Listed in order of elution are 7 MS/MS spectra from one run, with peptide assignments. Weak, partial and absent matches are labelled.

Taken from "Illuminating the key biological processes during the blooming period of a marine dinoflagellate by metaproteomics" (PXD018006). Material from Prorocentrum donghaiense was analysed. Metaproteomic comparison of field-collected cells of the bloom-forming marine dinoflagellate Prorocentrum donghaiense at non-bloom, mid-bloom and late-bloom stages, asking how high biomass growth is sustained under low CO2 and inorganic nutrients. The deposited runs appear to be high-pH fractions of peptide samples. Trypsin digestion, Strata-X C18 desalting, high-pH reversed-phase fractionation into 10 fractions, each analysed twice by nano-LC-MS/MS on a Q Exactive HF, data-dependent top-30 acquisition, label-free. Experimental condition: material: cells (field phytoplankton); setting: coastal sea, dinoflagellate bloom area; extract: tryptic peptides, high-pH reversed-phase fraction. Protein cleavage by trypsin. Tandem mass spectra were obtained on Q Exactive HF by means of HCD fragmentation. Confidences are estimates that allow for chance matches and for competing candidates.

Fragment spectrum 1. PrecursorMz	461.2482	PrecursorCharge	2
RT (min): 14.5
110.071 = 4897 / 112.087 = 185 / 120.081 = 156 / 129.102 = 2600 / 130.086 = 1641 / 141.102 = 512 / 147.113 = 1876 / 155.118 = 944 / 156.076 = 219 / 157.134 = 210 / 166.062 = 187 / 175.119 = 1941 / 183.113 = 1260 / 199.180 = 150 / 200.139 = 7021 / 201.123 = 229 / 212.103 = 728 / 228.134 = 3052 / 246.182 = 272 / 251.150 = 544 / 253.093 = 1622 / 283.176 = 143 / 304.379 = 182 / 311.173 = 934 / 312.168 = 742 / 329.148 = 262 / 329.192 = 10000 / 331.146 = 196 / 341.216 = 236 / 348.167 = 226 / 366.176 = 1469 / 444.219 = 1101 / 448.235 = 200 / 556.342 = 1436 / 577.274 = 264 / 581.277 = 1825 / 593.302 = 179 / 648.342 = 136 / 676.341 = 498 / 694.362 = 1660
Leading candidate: NIIHDPGR
Confidence in the match: moderate
Peaks accounted for: 110.071 -> imm H, 112.087 -> imm R-NH3, 175.119 -> y1, 200.139 -> a2, 228.134 -> b2, 251.150 -> IH internal, 253.093 -> HD internal, 312.168 -> y3-NH3, 329.192 -> y3, 341.216 -> b3, 366.176 -> IHD internal, 444.219 -> y4, 581.277 -> y5, 593.302 -> b5, 694.362 -> y6

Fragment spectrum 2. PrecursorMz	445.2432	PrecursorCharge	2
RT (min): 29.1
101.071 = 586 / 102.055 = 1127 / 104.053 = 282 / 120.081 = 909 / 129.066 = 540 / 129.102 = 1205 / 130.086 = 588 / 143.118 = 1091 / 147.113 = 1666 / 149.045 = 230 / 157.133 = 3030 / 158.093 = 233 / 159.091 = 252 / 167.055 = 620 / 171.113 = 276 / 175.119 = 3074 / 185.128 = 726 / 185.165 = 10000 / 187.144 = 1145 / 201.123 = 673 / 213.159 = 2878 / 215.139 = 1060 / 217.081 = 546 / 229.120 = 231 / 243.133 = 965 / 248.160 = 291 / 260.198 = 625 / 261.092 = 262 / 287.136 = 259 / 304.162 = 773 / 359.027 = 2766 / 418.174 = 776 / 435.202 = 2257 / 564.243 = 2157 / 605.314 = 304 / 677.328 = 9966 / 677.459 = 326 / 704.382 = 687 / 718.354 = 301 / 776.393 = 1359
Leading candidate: LVLEMER
Confidence in the match: low
Lower-ranked matches: LVIEMER [low]
Peaks accounted for, taking the likeliest candidate: 102.055 -> imm E, 104.053 -> imm M, 158.093 -> y1-NH3, 175.119 -> y1, 185.165 -> a2, 213.159 -> b2, 215.139 -> LE-CO internal, 243.133 -> LE internal, 261.092 -> EM internal, 287.136 -> y2-NH3, 304.162 -> y2, 418.174 -> y3-NH3, 435.202 -> y3, 564.243 -> y4, 677.328 -> y5, 776.393 -> y6

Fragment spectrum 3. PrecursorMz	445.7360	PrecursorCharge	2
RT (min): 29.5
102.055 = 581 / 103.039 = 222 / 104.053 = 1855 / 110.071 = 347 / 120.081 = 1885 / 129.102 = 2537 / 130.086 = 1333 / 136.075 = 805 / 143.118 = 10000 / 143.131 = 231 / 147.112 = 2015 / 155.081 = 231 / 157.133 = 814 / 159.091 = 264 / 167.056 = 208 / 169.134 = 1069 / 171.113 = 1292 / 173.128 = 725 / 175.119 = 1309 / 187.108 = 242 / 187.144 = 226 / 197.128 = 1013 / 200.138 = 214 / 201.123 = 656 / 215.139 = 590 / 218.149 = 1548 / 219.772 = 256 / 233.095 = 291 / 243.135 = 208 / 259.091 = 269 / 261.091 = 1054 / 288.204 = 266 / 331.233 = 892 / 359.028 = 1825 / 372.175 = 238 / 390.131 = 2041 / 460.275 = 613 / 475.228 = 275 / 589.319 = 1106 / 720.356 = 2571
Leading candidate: GIMEEIAK
Confidence in the match: high
Molecular formula: C38H67N9O13S
Calculated mass: 889.4579 Da
Error: -0.5 ppm
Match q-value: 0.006
Peaks accounted for: 102.055 -> imm E, 104.053 -> imm M, 129.102 -> y1-H2O, 130.086 -> y1-NH3, 143.118 -> a2, 147.112 -> y1, 171.113 -> b2, 200.138 -> y2-H2O, 201.123 -> y2-NH3, 215.139 -> EI-CO internal, 218.149 -> y2, 233.095 -> ME-CO internal, 243.135 -> EI internal, 259.091 -> EE internal, 261.091 -> ME internal, 331.233 -> y3, 372.175 -> EEI internal, 390.131 -> MEE internal, 460.275 -> y4, 589.319 -> y5, 720.356 -> y6

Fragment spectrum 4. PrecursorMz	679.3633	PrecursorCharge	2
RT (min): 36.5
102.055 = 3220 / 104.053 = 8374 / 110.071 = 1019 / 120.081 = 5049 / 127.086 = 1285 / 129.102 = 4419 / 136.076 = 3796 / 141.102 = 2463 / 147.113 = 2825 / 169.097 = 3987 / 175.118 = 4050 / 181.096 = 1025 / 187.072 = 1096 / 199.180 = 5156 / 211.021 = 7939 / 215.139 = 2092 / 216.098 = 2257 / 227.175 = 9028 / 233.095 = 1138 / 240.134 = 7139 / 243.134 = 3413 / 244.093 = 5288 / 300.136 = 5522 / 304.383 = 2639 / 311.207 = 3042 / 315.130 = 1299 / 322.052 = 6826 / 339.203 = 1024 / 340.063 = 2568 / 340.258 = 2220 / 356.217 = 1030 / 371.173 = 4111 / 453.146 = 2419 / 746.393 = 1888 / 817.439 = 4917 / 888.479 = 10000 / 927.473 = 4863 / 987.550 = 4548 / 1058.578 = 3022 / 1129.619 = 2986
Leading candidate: MPAAVAATEEVIR
Confidence in the match: very high
Molecular formula: C58H100N16O19S
Calculated mass: 1356.7071 Da
Error: +3.6 ppm
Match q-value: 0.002
Peaks accounted for: 102.055 -> imm E, 104.053 -> imm M, 175.118 -> y1, 240.134 -> PAA internal, 300.136 -> b3, 339.203 -> PAAV internal, 371.173 -> b4, 746.393 -> y6, 817.439 -> y7, 888.479 -> y8, 987.550 -> y9, 1058.578 -> y10, 1129.619 -> y11

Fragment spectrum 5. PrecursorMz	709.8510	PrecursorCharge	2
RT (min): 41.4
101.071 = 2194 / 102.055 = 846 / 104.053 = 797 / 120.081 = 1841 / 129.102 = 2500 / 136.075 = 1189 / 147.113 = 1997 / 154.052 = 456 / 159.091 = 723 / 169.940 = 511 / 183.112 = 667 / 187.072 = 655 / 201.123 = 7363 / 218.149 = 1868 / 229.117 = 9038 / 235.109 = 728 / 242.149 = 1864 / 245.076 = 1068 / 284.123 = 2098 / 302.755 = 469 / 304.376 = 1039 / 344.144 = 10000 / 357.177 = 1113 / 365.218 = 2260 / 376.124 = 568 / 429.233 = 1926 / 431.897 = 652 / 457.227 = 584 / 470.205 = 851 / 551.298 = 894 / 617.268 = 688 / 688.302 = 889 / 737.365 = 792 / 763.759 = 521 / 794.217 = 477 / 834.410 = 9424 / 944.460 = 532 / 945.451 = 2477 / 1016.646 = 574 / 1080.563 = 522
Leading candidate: VEDLQPGEWFAK
Confidence in the match: very high
Molecular formula: C66H95N15O20
Calculated mass: 1417.6878 Da
Error: -0.2 ppm
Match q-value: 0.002
Peaks accounted for: 101.071 -> imm Q, 102.055 -> imm E, 120.081 -> imm F, 129.102 -> y1-H2O, 147.113 -> y1, 159.091 -> imm W, 187.072 -> GE internal, 201.123 -> a2, 218.149 -> y2, 229.117 -> b2, 242.149 -> LQ internal, 245.076 -> ED internal, 284.123 -> PGE internal, 344.144 -> b3, 357.177 -> DLQ internal, 365.218 -> y3, 429.233 -> a4, 457.227 -> b4, 470.205 -> PGEW internal, 551.298 -> y4, 617.268 -> PGEWF internal, 737.365 -> y6, 834.410 -> y7, 944.460 -> y8-H2O, 945.451 -> y8-NH3

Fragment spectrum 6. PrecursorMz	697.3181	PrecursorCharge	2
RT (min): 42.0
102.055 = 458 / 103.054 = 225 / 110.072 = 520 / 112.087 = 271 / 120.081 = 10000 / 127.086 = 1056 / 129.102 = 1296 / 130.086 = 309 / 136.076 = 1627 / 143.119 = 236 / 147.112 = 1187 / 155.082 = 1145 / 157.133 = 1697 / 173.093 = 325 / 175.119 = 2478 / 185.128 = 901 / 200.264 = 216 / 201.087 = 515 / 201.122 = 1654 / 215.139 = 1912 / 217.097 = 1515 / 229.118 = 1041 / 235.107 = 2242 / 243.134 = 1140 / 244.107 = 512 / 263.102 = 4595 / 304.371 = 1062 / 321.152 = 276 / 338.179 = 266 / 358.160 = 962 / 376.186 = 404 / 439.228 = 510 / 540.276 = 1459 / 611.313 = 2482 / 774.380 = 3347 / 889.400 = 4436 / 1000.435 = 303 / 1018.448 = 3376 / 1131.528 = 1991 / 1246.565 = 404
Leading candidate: unassigned

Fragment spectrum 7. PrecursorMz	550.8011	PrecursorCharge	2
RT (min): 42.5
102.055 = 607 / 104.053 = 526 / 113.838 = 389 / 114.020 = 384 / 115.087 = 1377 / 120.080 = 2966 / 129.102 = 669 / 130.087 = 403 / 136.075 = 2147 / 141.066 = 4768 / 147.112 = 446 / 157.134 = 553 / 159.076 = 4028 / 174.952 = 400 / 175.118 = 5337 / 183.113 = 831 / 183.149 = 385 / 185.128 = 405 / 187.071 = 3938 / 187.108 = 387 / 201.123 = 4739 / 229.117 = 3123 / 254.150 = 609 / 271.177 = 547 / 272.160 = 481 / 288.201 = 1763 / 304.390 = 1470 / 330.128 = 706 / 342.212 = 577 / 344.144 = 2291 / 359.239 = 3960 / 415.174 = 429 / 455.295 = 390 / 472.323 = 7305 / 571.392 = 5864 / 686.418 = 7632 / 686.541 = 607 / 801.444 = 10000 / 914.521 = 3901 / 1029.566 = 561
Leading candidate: ADLDDVLAIR
Confidence in the match: very high
Molecular formula: C47H81N13O17
Calculated mass: 1099.5873 Da
Error: +0.3 ppm
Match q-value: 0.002
Peaks accounted for: 157.134 -> LA-CO internal, 159.076 -> a2, 175.118 -> y1, 185.128 -> LA internal, 187.071 -> b2, 201.123 -> DL-CO internal, 229.117 -> DL internal, 271.177 -> y2-NH3, 272.160 -> a3, 288.201 -> y2, 330.128 -> DDV internal, 342.212 -> y3-NH3, 344.144 -> DLD internal, 359.239 -> y3, 455.295 -> y4-NH3, 472.323 -> y4, 571.392 -> y5, 686.418 -> y6, 801.444 -> y7, 914.521 -> y8